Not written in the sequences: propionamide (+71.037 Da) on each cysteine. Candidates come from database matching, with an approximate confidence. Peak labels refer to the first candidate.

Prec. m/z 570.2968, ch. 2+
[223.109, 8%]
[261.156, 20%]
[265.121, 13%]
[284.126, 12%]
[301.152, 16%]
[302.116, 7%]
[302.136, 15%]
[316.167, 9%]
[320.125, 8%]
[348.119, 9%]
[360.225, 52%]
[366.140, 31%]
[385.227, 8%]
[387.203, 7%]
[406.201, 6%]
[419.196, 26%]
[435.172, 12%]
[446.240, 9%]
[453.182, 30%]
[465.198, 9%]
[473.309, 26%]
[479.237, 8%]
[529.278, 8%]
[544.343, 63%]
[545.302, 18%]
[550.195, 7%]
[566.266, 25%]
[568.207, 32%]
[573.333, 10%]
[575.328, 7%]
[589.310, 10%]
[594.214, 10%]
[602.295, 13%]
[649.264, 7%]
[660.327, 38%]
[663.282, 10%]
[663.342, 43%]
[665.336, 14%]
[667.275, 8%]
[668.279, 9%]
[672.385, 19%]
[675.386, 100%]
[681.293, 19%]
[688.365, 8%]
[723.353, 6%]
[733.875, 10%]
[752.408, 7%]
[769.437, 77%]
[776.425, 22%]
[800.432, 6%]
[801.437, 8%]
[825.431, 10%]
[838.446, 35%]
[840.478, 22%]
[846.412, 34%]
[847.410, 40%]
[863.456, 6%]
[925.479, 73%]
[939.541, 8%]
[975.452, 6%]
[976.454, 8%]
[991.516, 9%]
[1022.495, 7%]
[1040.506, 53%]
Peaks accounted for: y2 +NK at 261.156 | y3 +V at 360.225 | y4 +I at 473.309 | y5 +A at 544.343 | y6 +M at 675.386 | y7 +Y at 838.446 | y8 +S at 925.479 | y9 +D at 1040.506 | b3 +VDS at 302.136 | b4 +Y at 465.198 | b6 +MA at 667.275 | y9-H2O at 1022.495 | b3-H2O at 284.126 | b6-H2O at 649.264 | b9-H2O at 975.452 | b9-NH3 at 976.454 | MAI internal at 316.167 | SYMA internal at 453.182
Proposed peptides: {"VDSYMAIVNK": "high"}
Modified residues: none | Theoretical neutral mass: 1138.5692 Da | Error: +8.6 ppm | Matched intensity: 42% | Bond coverage: 8 of 9 | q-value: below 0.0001 | Observed mass: 1138.579 Da | Termini: one end was not made by the enzyme | Order not shown by the fragments: N9-K10

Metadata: The sample was taken from Homo sapiens. Sample conditions: material: cerebral cortex; clinical group: chronic traumatic encephalopathy; extract: sarkosyl-insoluble fraction. Proteins were digested with trypsin. Instrument for these spectra: timsTOF Pro.